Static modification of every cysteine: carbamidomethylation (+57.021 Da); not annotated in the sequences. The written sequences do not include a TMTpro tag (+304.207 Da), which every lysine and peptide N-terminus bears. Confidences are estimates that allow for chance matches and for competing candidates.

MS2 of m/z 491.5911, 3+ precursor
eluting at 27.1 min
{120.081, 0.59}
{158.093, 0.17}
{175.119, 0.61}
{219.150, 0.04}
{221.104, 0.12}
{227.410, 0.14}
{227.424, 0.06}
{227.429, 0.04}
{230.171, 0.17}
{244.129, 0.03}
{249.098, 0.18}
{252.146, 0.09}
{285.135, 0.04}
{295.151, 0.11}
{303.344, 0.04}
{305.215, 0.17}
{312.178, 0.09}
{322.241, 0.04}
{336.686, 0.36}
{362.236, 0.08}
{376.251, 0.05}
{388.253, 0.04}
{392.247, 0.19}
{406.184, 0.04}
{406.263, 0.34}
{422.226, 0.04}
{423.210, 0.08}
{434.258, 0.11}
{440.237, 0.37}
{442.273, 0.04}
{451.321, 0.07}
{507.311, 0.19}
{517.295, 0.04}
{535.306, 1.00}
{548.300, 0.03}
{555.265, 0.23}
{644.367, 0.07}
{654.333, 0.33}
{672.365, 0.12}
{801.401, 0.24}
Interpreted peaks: 175.119 -> y(1) +R, 312.178 -> y(2) +H, 440.237 -> y(3) +Q, 555.265 -> y(4) +D, 654.333 -> y(5) +V, 801.401 -> y(6) +F, 406.263 -> b(1) +T, 535.306 -> b(2) +E, 672.365 -> b(3) +H, 336.686 -> b(3)^2, 158.093 -> y(1)-NH3, 295.151 -> y(2)-NH3, 422.226 -> y(3)-H2O, 423.210 -> y(3)-NH3, 517.295 -> b(2)-H2O, 507.311 -> a(2), 644.367 -> a(3), 285.135 -> internal-HF, 120.081 -> immonium F, 305.215 -> cleaved tag
Possible identities:
  TEHFVDQHR, 0.99
Chemical formula: C58[13C]7H98N18[15N]2O19 | Calculated mass: 1471.7493 Da | Share of listed intensity explained: 76% | Bonds covered: 8 of 8 | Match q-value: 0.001 | Source protein: Apoptosis-associated speck-like protein containing a CARD (Pycard, Q8CHK8) | Location: 109-117 | Order not shown by the fragments: none

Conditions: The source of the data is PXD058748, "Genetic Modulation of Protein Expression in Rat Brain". The sample is from Rattus norvegicus. Digest: trypsin. Setup: Orbitrap Fusion, HCD.